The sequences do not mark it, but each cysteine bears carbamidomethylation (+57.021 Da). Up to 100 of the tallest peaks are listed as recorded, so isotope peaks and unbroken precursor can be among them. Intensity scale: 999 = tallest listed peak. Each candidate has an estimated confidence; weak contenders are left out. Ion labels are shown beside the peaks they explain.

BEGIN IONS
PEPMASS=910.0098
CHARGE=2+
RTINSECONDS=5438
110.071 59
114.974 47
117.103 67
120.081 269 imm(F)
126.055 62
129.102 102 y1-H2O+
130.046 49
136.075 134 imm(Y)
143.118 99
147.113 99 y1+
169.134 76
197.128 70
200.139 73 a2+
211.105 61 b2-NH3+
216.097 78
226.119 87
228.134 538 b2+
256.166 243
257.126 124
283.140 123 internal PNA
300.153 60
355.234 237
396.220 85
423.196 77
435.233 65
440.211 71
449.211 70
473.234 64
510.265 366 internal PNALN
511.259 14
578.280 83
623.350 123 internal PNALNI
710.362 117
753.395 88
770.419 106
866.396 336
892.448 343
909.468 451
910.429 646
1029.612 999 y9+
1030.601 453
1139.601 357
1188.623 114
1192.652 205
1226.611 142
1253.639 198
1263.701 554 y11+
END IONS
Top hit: VQQSLAYPNALNIFLK (90%)
Modifications: none
Calculated monoisotopic mass: 1818.0040 Da
Cleavages seen: 4 of 15
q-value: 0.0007
Source protein: Glutathione synthetase (411372, A0A7M7R5G2)
Residues: 308-323
Order taken from the database: V1-Q2, Q3-L5, A6-Y7, P8-L15

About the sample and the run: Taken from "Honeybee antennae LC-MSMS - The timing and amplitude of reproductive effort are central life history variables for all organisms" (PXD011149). The sample analysed here came from Apis mellifera. Protein digestion was performed with trypsin. Instrument for these spectra: Q Exactive.